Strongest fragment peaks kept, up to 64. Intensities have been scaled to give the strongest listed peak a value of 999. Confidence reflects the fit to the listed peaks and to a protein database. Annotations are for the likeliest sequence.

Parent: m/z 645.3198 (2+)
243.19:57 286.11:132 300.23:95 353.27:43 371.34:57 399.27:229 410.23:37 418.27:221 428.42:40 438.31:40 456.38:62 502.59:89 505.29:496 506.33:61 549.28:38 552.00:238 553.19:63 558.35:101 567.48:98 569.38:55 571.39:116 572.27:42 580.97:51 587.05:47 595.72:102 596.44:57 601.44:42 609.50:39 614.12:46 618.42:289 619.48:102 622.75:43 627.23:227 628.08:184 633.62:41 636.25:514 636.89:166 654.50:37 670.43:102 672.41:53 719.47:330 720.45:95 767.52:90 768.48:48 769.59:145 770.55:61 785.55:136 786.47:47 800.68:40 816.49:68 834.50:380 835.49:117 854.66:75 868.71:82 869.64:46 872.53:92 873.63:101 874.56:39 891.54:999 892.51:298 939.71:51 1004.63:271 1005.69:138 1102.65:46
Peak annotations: 418.27 (y4), 505.29 (y5), 618.42 (y6), 719.47 (y7), 834.50 (y8), 891.54 (y9), 1004.63 (y10), 567.48 (y11(2+)), 286.11 (b3), 399.27 (b4), 456.38 (b5), 571.39 (b6), 672.41 (b7), 785.55 (b8), 872.53 (b9), 601.44 (y6-17), 816.49 (y8-18), 438.31 (b5-18), 654.50 (b7-18), 767.52 (b8-18), 854.66 (b9-18), 371.34 (a4), 428.42 (a5), 636.25 (prec-18(2+)), 506.33 (y5 13C), 572.27 (b6 13C), 619.48 (y6 13C), 720.45 (y7 13C), 768.48 (b8-18 13C), 786.47 (b8 13C), 835.49 (y8 13C), 892.51 (y9 13C), 1005.69 (y10 13C)
Assignment: VGELGDTLSGGER
Confidence: 0.99
Error: -0.7 ppm
Bond coverage: 8 of 12
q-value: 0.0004
Measured neutral mass: 1288.625 Da

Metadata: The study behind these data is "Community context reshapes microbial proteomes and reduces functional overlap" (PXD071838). Proteolysis was carried out with trypsin. The data were collected using CID fragmentation. Fragment tolerance: 0.5 m/z.